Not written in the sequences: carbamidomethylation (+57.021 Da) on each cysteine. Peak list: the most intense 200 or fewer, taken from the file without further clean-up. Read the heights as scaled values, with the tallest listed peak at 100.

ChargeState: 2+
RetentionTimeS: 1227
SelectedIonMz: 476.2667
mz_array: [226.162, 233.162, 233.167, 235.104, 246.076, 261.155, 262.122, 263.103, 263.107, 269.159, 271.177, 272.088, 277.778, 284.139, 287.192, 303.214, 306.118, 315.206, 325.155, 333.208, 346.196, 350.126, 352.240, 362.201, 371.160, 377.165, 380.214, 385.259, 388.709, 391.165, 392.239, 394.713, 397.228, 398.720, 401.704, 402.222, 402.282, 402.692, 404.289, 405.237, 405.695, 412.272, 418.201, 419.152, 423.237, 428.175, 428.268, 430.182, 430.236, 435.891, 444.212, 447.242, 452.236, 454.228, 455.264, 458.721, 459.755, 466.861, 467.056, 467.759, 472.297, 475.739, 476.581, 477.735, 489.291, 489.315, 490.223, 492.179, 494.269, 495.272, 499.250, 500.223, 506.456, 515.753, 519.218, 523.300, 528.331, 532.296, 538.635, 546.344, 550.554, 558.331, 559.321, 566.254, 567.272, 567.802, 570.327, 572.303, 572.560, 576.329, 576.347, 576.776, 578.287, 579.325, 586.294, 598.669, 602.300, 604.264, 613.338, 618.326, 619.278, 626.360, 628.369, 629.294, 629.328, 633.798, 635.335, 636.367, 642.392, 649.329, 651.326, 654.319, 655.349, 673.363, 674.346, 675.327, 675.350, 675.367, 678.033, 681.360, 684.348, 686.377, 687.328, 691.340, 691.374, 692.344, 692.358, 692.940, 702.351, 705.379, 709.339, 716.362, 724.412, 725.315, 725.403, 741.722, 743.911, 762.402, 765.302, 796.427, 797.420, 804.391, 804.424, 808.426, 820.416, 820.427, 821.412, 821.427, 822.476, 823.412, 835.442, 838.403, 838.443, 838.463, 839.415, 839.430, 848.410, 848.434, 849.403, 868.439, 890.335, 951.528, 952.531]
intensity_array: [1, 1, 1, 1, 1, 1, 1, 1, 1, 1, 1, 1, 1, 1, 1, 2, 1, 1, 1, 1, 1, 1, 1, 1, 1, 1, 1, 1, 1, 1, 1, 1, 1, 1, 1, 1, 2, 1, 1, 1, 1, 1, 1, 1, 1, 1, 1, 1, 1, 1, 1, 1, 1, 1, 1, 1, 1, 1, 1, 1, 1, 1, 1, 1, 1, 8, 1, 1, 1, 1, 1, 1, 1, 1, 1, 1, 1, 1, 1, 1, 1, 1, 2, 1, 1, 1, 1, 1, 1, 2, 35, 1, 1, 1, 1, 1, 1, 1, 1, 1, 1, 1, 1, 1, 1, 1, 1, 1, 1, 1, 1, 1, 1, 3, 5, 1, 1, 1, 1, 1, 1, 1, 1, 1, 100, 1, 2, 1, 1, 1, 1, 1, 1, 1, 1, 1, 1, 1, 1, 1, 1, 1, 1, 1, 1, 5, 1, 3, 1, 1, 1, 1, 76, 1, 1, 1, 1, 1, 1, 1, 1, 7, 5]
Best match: IFDSSVKR
Match confidence: confident
Error: +0.3 ppm; Bonds covered: 6 of 7; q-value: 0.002; From protein: Peptidyl-prolyl cis-trans isomerase (D1631_15770, A0A3M7TJ13); Taxon: Chryseobacterium nematophagum; Precursor neutral mass: 950.519 Da
Peak assignments:
- 233.167: a2
- 263.103: FD internal
- 303.214: y2
- 315.206: SVK internal
- 385.259: y3-NH3
- 402.282: y3
- 467.759: prec-NH3(2+)
- 489.315: y4
- 558.331: y5-H2O
- 559.321: y5-NH3
- 576.347: y5
- 673.363: y6-H2O
- 674.346: y6-NH3
- 675.350: y6-NH3+i
- 691.374: y6
- 820.427: y7-H2O
- 821.412: y7-NH3
- 821.427: y7-H2O+i
- 838.443: y7
- 951.528: prec
- 952.531: prec+i

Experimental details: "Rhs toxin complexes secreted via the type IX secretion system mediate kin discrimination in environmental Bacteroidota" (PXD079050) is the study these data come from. The sample derives from Chryseobacterium nematophagum. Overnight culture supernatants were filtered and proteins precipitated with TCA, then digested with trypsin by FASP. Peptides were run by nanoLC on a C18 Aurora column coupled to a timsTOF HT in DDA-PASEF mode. Recorded for this sample: material: culture supernatant (secreted proteins); time: overnight culture; extract: TCA precipitation. The digest was prepared with trypsin. The instrument in this experiment was timsTOF HT.